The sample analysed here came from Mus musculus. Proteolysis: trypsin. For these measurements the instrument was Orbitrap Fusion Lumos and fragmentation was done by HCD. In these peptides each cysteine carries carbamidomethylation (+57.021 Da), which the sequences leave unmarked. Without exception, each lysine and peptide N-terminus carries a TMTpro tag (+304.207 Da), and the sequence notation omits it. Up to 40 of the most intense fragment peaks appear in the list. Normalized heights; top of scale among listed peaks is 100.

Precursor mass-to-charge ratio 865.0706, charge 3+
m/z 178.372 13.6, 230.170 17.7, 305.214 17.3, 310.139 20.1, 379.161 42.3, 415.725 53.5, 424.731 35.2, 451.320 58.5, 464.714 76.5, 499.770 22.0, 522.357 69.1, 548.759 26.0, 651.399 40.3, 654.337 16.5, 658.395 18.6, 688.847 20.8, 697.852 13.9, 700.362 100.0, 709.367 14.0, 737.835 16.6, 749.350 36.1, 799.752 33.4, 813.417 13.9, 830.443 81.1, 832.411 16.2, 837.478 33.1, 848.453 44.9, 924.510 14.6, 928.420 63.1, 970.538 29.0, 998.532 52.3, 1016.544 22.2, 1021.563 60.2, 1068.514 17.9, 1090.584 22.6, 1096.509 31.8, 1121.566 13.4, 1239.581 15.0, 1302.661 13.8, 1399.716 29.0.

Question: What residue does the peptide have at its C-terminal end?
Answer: Lysine, written K.

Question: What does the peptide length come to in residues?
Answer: Residue count: 17.

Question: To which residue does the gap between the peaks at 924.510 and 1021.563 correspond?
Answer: Observed 97.053, residue mass 97.053, matched to proline (P).

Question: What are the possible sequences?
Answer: {"QRS[Phospho]GDPAPPDS[Phospho]PSWEAK": "very strong"}

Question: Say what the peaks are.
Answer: 700.36 is y10-H3PO4(2+), 830.44 is b5-H3PO4, 464.71 is b5(2+), 522.36 is y2, 928.42 is b5, 1021.56 is y6, 451.32 is y1, 415.73 is b5-H3PO4(2+), 998.53 is b7-H3PO4, 651.40 is y3, 749.35 is y10(2+), 837.48 is y4, 1096.51 is b7, 1399.72 is y10-H3PO4, 548.76 is b7(2+), 1090.58 is y7-H3PO4, 499.77 is b7-H3PO4(2+), 310.14 is int PPD, 658.40 is b3-H3PO4, 1068.51 is a7, 305.21 is tag ion, 737.84 is b11-H3PO4(2+), 654.34 is b10-H3PO4(2+), 832.41 is parent-H3PO4(3+), 924.51 is y5, 1302.66 is y9-H3PO4

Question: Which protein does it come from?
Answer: Splicing factor, arginine/serine-rich 19 (Scaf1, Q5U4C3), residues 508 to 524.

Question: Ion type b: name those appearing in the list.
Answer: b5 and b7.

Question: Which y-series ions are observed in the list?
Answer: y1, y2, y3, y4, y5, y6 and y10.